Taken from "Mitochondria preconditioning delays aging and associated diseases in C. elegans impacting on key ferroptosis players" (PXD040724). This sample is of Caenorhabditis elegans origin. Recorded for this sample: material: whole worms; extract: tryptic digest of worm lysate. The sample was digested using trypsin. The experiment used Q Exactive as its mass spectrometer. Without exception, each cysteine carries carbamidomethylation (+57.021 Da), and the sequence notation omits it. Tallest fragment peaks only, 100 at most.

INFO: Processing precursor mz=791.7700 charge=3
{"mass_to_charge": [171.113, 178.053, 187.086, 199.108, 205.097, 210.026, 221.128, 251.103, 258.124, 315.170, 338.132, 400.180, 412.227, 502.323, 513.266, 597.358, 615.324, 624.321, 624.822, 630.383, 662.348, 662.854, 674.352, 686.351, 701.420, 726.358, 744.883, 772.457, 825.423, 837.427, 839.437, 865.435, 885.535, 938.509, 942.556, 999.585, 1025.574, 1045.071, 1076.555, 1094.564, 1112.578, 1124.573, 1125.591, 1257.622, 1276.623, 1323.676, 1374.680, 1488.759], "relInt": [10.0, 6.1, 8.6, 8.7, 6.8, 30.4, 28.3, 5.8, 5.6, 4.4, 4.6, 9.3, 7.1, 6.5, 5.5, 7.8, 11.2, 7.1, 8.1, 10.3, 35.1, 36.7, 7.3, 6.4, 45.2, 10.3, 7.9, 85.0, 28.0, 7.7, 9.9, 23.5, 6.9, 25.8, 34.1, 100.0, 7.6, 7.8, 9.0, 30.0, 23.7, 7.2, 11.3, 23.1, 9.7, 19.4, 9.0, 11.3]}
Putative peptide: FGAAELHVISSYVGGIAAQEIIK 99%
Molecular formula: C109H173N27O32
Precursor error: +6.0 ppm
Intensity explained: 59%
Cleavages seen: 12 of 22
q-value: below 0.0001
Source protein: NEDD8-activating enzyme E1 regulatory subunit (ula-1, Q18217)
Residues: 492-514
Organism: Caenorhabditis elegans
Order not shown by the fragments: F1-G2, A3-H7, Y12-V13, E20-K23
What each peak is:
  502.323 y4+
  630.383 y5+
  701.420 y6+
  772.457 y7+
  885.535 y8+
  942.556 y9+
  999.585 y10+
  205.097 b2+
  726.358 b7+
  825.423 b8+
  938.509 b9+
  1112.578 b11+
  1488.759 b15+
  744.883 b15++
  187.086 b2-H2O+
  258.124 b3-H2O+
  1094.564 b11-H2O+
  1257.622 b12-H2O+
  171.113 internal GI
  251.103 internal SY
  400.180 internal AAQE